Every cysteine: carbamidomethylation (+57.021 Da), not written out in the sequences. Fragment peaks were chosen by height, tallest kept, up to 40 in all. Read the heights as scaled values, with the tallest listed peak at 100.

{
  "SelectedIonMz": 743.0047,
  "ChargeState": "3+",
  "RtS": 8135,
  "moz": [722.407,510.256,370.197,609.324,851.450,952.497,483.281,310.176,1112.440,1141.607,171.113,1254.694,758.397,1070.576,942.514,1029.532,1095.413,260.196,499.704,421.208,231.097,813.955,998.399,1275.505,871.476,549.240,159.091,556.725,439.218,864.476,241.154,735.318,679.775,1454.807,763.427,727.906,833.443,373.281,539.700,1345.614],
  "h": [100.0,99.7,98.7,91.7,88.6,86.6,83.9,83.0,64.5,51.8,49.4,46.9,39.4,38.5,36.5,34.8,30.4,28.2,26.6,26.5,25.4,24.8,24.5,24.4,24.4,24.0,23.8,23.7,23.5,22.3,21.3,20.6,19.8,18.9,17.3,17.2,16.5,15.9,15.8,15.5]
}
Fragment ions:
159.091	W immonium
171.113	int VA
231.097	int TE
310.176	y2+
421.208	y3-H2O+
439.218	y3+
510.256	y4+
549.240	b5+
556.725	b9++
609.324	y5+
679.775	b11-H2O++
722.407	y6+
735.318	b6+
833.443	y7-H2O+
851.450	y7+
952.497	y8+
1095.413	b9-NH3+
1112.440	b9+
1275.505	b10+
1345.614	y11+
Likeliest peptide: NPEAHWFDDYTELVAEYK 99%
PTMs: none | Formula: C103H139N23O33 | Calculated monoisotopic mass: 2225.9906 Da | Mass error: +0.8 ppm | Share of listed intensity explained: 58% | Bonds covered: 11 of 17 | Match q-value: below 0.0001 | Protein match: Putative L-lysine 2,3-aminomutase aq_1632 (aq_1632, O67554) | Observed mass: 2225.992 Da

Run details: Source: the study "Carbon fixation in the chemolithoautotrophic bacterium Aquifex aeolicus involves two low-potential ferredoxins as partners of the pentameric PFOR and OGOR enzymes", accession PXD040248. The sample material stems from Aquifex aeolicus. Experimental condition: strain: VF5; material: cells; medium: SME mineral medium with thiosulfate under H2/CO2; time: late exponential phase; extract: total protein extract (5% SDS), S-Trap digestion. Digestion enzyme: trypsin. Fragmentation: HCD; instrument: Q Exactive.